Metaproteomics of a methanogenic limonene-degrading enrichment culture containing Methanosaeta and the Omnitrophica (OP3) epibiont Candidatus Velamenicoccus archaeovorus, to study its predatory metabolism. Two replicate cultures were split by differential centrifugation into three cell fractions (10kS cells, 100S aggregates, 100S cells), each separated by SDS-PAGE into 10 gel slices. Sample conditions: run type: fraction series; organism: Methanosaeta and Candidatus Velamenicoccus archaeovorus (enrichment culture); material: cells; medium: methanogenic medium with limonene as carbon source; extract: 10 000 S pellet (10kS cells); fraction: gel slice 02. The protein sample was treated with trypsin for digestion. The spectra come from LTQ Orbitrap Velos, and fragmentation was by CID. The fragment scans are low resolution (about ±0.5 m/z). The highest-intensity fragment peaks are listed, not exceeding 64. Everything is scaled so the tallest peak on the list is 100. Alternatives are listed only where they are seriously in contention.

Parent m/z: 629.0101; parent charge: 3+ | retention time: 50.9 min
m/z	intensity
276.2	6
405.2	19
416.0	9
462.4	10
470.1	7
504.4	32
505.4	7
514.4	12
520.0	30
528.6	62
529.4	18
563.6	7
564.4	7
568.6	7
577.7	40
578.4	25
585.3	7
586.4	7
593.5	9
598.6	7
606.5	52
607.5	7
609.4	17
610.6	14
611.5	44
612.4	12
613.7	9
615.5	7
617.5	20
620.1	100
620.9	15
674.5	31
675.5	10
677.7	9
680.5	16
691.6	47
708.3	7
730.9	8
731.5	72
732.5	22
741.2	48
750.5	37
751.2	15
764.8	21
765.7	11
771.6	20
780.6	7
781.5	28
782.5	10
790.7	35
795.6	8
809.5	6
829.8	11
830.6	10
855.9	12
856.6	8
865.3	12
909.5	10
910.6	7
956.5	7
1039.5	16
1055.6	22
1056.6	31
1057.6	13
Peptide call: GVAELDGKGEVVGGIVVMR - 0.99
Mods: none; Monoisotopic mass: 1884.0139 Da; Share of listed intensity explained: 45%; Precursor neutral mass: 1884.008 Da; Residues the ladder does not order: G1-V2, E4-L5, G7-E10, M18-R19
Labelled peaks: y7 731.5, b11(2+) 528.6, b13(2+) 606.5, b16(2+) 741.2, b15(2+) 691.6, b17(2+) 790.7, y4 504.4, y6 674.5, b17-H2O(2+) 781.5, b11 1055.6, y7 isotope 732.5, y5 617.5, y3 or b9-H2O(2+) 405.2, y17(2+) 865.3, y16(2+) 829.8, y8 830.6, y6 isotope 675.5, b6 585.3, y14(2+) 708.3, y4 isotope 505.4, b10 956.5, b9-H2O 809.5